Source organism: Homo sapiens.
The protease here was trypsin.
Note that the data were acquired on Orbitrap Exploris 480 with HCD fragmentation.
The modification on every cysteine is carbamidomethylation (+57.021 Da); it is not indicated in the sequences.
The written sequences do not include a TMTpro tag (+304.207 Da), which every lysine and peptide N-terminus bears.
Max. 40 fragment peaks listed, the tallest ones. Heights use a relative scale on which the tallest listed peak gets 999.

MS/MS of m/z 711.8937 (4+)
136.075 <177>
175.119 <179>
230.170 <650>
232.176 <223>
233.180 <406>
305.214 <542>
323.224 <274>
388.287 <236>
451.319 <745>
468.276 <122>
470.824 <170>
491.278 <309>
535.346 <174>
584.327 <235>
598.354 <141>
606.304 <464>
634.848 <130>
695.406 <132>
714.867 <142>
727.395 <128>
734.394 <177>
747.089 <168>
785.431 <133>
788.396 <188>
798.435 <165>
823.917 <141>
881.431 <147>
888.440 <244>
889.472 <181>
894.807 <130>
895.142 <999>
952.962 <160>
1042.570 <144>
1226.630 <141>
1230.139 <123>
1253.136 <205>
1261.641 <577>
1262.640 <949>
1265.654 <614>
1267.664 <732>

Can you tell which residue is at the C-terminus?
Lysine [K].

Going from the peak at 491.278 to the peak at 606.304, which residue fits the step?
The interval measures 115.026 and matches aspartate (D), residue mass 115.027.

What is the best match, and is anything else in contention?
ADDKETCFAEEGKK
Probability correct: 99%

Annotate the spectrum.
305.214 cleaved tag, 451.319 y1, 470.824 y3^2, 491.278 b2, 535.346 y4^2, 584.327 b5^2, 606.304 b3, 634.848 b6^2, 714.867 b7^2, 747.089 y11^3, 785.431 y12^3, 788.396 b8^2, 823.917 b9^2, 888.440 b10^2, 952.962 b11^2

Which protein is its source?
Albumin (ALB, P02768), residues 585 to 598.

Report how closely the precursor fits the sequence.
Calculated m/z 711.8943 implies an error of -0.9 ppm.